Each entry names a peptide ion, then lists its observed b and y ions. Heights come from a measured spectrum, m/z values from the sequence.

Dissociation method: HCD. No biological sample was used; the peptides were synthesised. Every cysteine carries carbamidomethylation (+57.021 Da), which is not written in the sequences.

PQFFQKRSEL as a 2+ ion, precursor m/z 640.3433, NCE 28
  [226.1186] 48.8 b2
  [373.1870] 15.7 b3
  [504.2776] 10.2 y4
  [527.7877] 18.5 y8++
  [574.7960] 23.1 b9++
  [591.8170] 19.6 y9++
  [760.4312] 16.5 y6
  [907.4996] 37.3 y7
  [1054.5680] 100.0 y8
  [1182.6266] 17.7 y9

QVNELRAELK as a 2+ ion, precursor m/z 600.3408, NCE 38
  [147.1128] 100.0 y1
  [228.1343] 11.3 b2
  [260.1969] 81.7 y2
  [342.1772] 3.2 b3
  [389.2395] 13.6 y3
  [460.2766] 4.7 y4
  [486.7773] 4.2 y8++
  [527.2880] 8.2 b9++
  [536.3115] 3.8 y9++
  [616.3777] 12.7 y5
  [729.4617] 31.5 y6
  [740.4050] 5.1 b6
  [811.4421] 5.1 b7
  [858.5043] 16.5 y7
  [940.4847] 21.9 b8
  [972.5472] 87.6 y8
  [1053.5687] 6.8 b9
  [1071.6157] 15.1 y9

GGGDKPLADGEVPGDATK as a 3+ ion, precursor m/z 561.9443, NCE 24
  [115.0502] 1.0 b2
  [147.1128] 0.6 y1
  [172.0717] 0.8 b3
  [248.1605] 0.5 y2
  [287.0986] 1.0 b4
  [294.6530] 31.4 y6++
  [313.1689] 0.3 b7++
  [319.1976] 1.2 y3
  [344.1872] 6.1 y7++
  [348.6874] 0.7 b8++
  [406.2009] 3.3 b9++
  [408.7085] 0.3 y8++
  [415.1936] 1.9 b5
  [434.2245] 0.6 y4
  [434.7116] 3.6 b10++
  [437.2193] 0.3 y9++
  [491.2460] 3.1 y5
  [494.7327] 0.3 y10++
  [499.2329] 17.0 b11++
  [512.2463] 0.4 b6
  [530.2513] 0.3 y11++
  [548.7671] 3.1 b12++
  [588.2988] 100.0 y6
  [625.3304] 4.3 b7
  [635.3197] 0.6 y13++
  [687.3672] 11.7 y7
  [696.3675] 8.1 b8
  [699.3672] 0.3 y14++
  [756.8807] 0.3 y15++
  [785.3914] 2.0 y16++
  [811.3945] 6.8 b9
  [816.4098] 1.9 y8
  [868.4159] 6.4 b10
  [873.4312] 2.3 y9
  [988.4582] 1.3 y10
  [997.4585] 39.8 b11
  [1096.5270] 7.9 b12

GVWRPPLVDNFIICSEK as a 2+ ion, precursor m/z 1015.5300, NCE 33
  [147.1128] 24.2 y1
  [276.1554] 15.4 y2
  [363.1874] 46.9 y3
  [453.2714] 3.3 b8++
  [499.2776] 65.6 b4
  [510.7849] 4.8 b9++
  [523.2181] 100.0 y4
  [567.8063] 27.4 b10++
  [596.3303] 1.4 b5
  [636.3021] 65.2 y5
  [641.3406] 60.7 b11++
  [697.8826] 15.7 b12++
  [749.3862] 17.8 y6
  [754.4246] 5.6 b13++
  [766.3949] 18.3 y13++
  [806.4672] 11.8 b7
  [834.4399] 3.7 b14++
  [844.4454] 3.9 y14++
  [896.4546] 12.1 y7
  [905.5356] 21.8 b8
  [937.4851] 8.2 y15++
  [942.4773] 1.8 b16++
  [1010.4976] 21.7 y8
  [1020.5625] 60.5 b9
  [1125.5245] 8.8 y9
  [1134.6055] 33.6 b10
  [1224.5929] 1.9 y10
  [1281.6738] 47.3 b11
  [1337.6770] 1.2 y11
  [1394.7579] 44.4 b12
  [1434.7297] 1.3 y12
  [1507.8420] 32.1 b13
  [1531.7825] 21.5 y13
  [1667.8727] 4.4 b14
  [1883.9473] 1.6 b16

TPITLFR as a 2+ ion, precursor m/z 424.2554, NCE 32
  [175.1190] 11.7 y1
  [199.1077] 11.4 b2
  [312.1918] 4.8 b3
  [322.1874] 7.0 y2
  [325.2052] 0.3 y5++
  [373.7316] 19.8 y6++
  [413.2395] 0.8 b4
  [435.2714] 13.6 y3
  [536.3191] 100.0 y4
  [649.4032] 59.2 y5
  [746.4559] 14.4 y6

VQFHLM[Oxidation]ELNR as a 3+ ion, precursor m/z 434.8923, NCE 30
  [175.1190] 27.1 y1
  [228.1343] 19.6 b2
  [256.6344] 1.1 b4++
  [289.1619] 16.6 y2
  [339.6656] 1.2 y5++
  [375.2027] 1.4 b3
  [402.2459] 21.2 y3
  [464.7371] 100.0 y7++
  [512.2616] 5.4 b4
  [531.2885] 41.2 y4
  [538.2713] 68.6 y8++
  [602.3006] 18.6 y9++
  [625.3456] 1.3 b5
  [678.3239] 49.1 y5
  [791.4080] 78.4 y6
  [928.4669] 17.8 y7

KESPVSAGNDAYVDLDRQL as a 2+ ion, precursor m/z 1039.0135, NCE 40
  [258.1448] 20.6 b2
  [345.1768] 30.2 b3
  [416.2616] 91.0 y3
  [531.2885] 29.7 y4
  [644.3726] 100.0 y5
  [759.3995] 31.1 y6
  [858.4680] 14.5 y7
  [1021.5313] 12.9 y8
  [1092.5684] 54.2 y9
  [1378.6598] 10.6 y12
  [1449.6969] 13.1 y13
  [1536.7289] 13.0 y14

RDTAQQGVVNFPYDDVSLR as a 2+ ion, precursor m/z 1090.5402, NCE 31
  [175.1190] 30.9 y1
  [272.1353] 22.9 b2
  [288.2030] 1.9 y2
  [375.2350] 5.7 y3
  [444.2201] 3.1 b4
  [474.3035] 100.0 y4
  [572.2787] 6.0 b5
  [589.3304] 80.8 y5
  [608.8071] 2.2 b11++
  [700.3373] 6.7 b6
  [704.3574] 2.9 y6
  [757.3588] 1.6 b7
  [856.4272] 6.4 b8
  [955.4955] 10.4 b9
  [964.4734] 11.3 y8
  [1069.5385] 26.5 b10
  [1111.5419] 7.3 y9
  [1216.6069] 16.2 b11
  [1225.5848] 3.4 y10
  [1324.6532] 2.3 y11
  [1480.7430] 1.8 y13
  [1591.7500] 13.4 b14
  [1706.7769] 8.0 b15

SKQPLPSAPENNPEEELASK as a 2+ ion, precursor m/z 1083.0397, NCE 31
  [147.1128] 7.3 y1
  [216.1343] 64.6 b2
  [234.1448] 26.5 y2
  [305.1819] 25.5 y3
  [344.1928] 80.4 b3
  [418.2660] 17.7 y4
  [441.2456] 7.7 b4
  [547.3086] 13.3 y5
  [554.3297] 60.4 b5
  [651.3824] 1.7 b6
  [676.3512] 7.9 y6
  [678.8175] 18.5 y12++
  [714.3361] 7.5 y13++
  [738.4145] 3.8 b7
  [805.3938] 2.3 y7
  [806.3785] 60.3 y15++
  [809.4516] 21.6 b8
  [809.8890] 2.7 b15++
  [862.9205] 4.3 y16++
  [874.4103] 5.6 b16++
  [902.4465] 45.7 y8
  [911.4469] 21.9 y17++
  [966.4709] 17.1 b18++
  [975.4762] 5.8 y18++
  [1009.9869] 2.0 b19++
  [1016.4895] 14.5 y9
  [1035.5470] 1.8 b10
  [1039.5237] 1.7 y19++
  [1130.5323] 11.7 y10
  [1149.5898] 3.1 b11
  [1259.5750] 2.8 y11
  [1263.6328] 6.6 b12
  [1356.6278] 84.1 y12
  [1427.6649] 15.1 y13
  [1489.7281] 2.5 b14
  [1514.6969] 10.3 y14
  [1611.7496] 100.0 y15
  [1618.7708] 2.1 b15
  [1724.8337] 4.9 y16
  [1821.8865] 31.5 y17
  [1860.8973] 2.5 b17

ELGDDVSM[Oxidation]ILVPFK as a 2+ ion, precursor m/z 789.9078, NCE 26
  [147.1128] 10.2 y1
  [243.1339] 8.3 b2
  [294.1812] 4.9 y2
  [391.2340] 100.0 y3
  [490.3024] 14.1 y4
  [530.2093] 3.4 b5
  [603.3865] 6.1 y5
  [629.2777] 2.4 b6
  [668.8445] 7.6 y12++
  [716.4705] 2.2 y6
  [725.3865] 4.0 y13++
  [863.5059] 4.7 y7
  [950.5380] 25.4 y8
  [1049.6063] 10.9 y9
  [1188.5817] 6.4 b11
  [1279.6603] 4.7 y11
  [1336.6818] 16.4 y12

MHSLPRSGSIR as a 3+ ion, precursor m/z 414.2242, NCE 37
  [175.1190] 39.1 y1
  [269.1067] 31.8 b2
  [288.2030] 2.0 y2
  [356.1387] 1.7 b3
  [375.2350] 1.7 y3
  [386.7249] 23.3 y7++
  [443.2669] 18.1 y8++
  [469.2228] 1.3 b4
  [486.7829] 100.0 y9++
  [519.2885] 30.5 y5
  [555.3123] 20.5 y10++
  [772.4424] 2.2 y7

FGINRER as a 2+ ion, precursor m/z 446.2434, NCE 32
  [175.1190] 100.0 y1
  [205.0972] 32.2 b2
  [304.1616] 8.5 y2
  [344.1985] 6.0 y5++
  [359.1876] 5.2 b6++
  [372.7092] 33.6 y6++
  [588.3253] 13.9 b5
  [717.3679] 33.4 b6
  [744.4111] 7.8 y6

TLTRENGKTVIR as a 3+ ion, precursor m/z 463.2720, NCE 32
  [175.1190] 39.0 y1
  [215.1390] 8.7 b2
  [288.2030] 8.9 y2
  [358.1903] 6.5 b6++
  [387.2714] 14.7 y3
  [394.2429] 2.7 y7++
  [488.3191] 54.7 y4
  [587.3386] 100.0 y10++
  [601.3304] 6.8 b5
  [643.8806] 32.0 y11++
  [715.3734] 6.2 b6
  [772.3948] 7.0 b7
  [900.4897] 3.7 b8